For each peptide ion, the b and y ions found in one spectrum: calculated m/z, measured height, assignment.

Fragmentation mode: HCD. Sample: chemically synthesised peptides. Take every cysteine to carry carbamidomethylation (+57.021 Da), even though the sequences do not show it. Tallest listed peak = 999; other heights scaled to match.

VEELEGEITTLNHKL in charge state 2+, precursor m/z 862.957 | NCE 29
229.118 : 859 = b2
260.197 : 150 = y2
358.161 : 999 = b3
397.256 : 260 = y3
471.245 : 260 = b4
511.299 : 300 = y4
563.317 : 50 = y10^2
600.288 : 120 = b5
624.383 : 130 = y5
627.838 : 70 = y11^2
657.309 : 70 = b6
684.380 : 160 = y12^2
725.430 : 230 = y6
748.901 : 240 = y13^2
786.352 : 150 = b7
797.410 : 30 = b14^2
813.423 : 110 = y14^2
826.478 : 569 = y7
899.436 : 70 = b8
939.562 : 400 = y8
1000.483 : 20 = b9
1068.605 : 140 = y9
1125.626 : 959 = y10
1254.669 : 649 = y11
1367.753 : 210 = y12
1465.717 : 40 = b13
1496.796 : 180 = y13

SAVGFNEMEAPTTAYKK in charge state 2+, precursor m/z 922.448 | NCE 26
275.208 : 143 = y2
315.166 : 143 = b4
438.271 : 143 = y3
705.320 : 285 = b7
765.369 : 285 = y13^2
793.880 : 999 = y14^2
808.456 : 856 = y7
843.414 : 856 = y15^2
879.493 : 571 = y8
1008.536 : 571 = y9
1036.440 : 143 = b10
1139.577 : 571 = y10
1268.619 : 285 = y11
1382.662 : 428 = y12

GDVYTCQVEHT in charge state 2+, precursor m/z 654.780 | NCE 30
120.066 : 10 = y1
173.056 : 80 = b2
257.124 : 280 = y2
272.124 : 639 = b3
386.167 : 190 = y3
387.166 : 80 = y6^2
435.187 : 60 = b4
437.690 : 90 = y7^2
485.235 : 180 = y4
519.221 : 200 = y8^2
536.235 : 70 = b5
568.756 : 30 = y9^2
613.294 : 130 = y5
626.269 : 10 = y10^2
696.266 : 10 = b6
773.325 : 549 = y6
874.372 : 999 = y7
1037.436 : 549 = y8
1136.504 : 30 = y9

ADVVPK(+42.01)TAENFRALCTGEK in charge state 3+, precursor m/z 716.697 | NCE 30
147.113 : 30 = y1
187.071 : 30 = b2
286.140 : 280 = b3
333.177 : 10 = y3
385.208 : 30 = b4
434.225 : 20 = y4
594.255 : 20 = y5
598.298 : 10 = y10^2
698.338 : 20 = y12^2
707.339 : 20 = y6
748.862 : 80 = y13^2
833.914 : 70 = y14^2
882.441 : 999 = y15^2
931.975 : 90 = y16^2
1195.589 : 10 = y10
1395.669 : 10 = y12
1496.716 : 40 = y13

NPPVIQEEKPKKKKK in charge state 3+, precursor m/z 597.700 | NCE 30
147.113 : 30 = y1
212.103 : 130 = b2
275.208 : 30 = y2
309.156 : 20 = b3
378.776 : 20 = y6^2
403.303 : 20 = y3
442.824 : 30 = y7^2
507.345 : 30 = y8^2
635.896 : 40 = y10^2
692.438 : 150 = y11^2
741.972 : 90 = y12^2
756.545 : 50 = y6
790.498 : 999 = y13^2
822.993 : 20 = b14^2
839.025 : 30 = y14^2
1142.726 : 10 = y9

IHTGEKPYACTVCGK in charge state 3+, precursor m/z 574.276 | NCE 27
147.113 : 20 = y1
204.134 : 40 = y2
251.150 : 490 = b2
352.198 : 60 = b3
364.165 : 60 = y3
463.233 : 20 = y4
463.740 : 20 = b8^2
499.259 : 20 = b9^2
528.236 : 90 = y9^2
538.262 : 30 = b5
564.281 : 40 = y5
579.274 : 10 = b10^2
592.284 : 60 = y10^2
629.798 : 10 = b11^2
666.357 : 20 = b6
685.316 : 160 = y12^2
724.312 : 70 = y6
735.839 : 999 = y13^2
795.349 : 80 = y7
804.369 : 40 = y14^2
958.412 : 30 = y8
1055.465 : 140 = y9

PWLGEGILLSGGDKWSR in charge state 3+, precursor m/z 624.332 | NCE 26
262.151 : 10 = y2
284.139 : 549 = b2
288.666 : 30 = y4^2
397.223 : 140 = b3
403.201 : 20 = y7^2
446.717 : 80 = y8^2
448.230 : 30 = y3
454.245 : 20 = b4
503.259 : 60 = y9^2
559.801 : 70 = y10^2
576.325 : 30 = y4
583.287 : 20 = b5
616.343 : 20 = y11^2
640.309 : 40 = b6
644.854 : 100 = y12^2
709.375 : 60 = y13^2
737.886 : 579 = y14^2
748.374 : 20 = y6
753.393 : 90 = b7
794.428 : 999 = y15^2
805.395 : 100 = y7
866.477 : 90 = b8
887.468 : 260 = y16^2
892.427 : 210 = y8
979.561 : 10 = b9
1005.511 : 110 = y9
1118.595 : 50 = y10

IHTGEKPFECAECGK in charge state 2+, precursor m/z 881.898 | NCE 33
251.150 : 999 = b2
352.198 : 200 = b3
364.165 : 390 = y3
493.208 : 170 = y4
538.262 : 150 = b5
666.357 : 140 = b6
724.275 : 270 = y6
756.827 : 260 = y13^2
825.356 : 330 = y14^2
1097.439 : 939 = y9
1225.534 : 170 = y10
1411.598 : 200 = y12
1512.646 : 559 = y13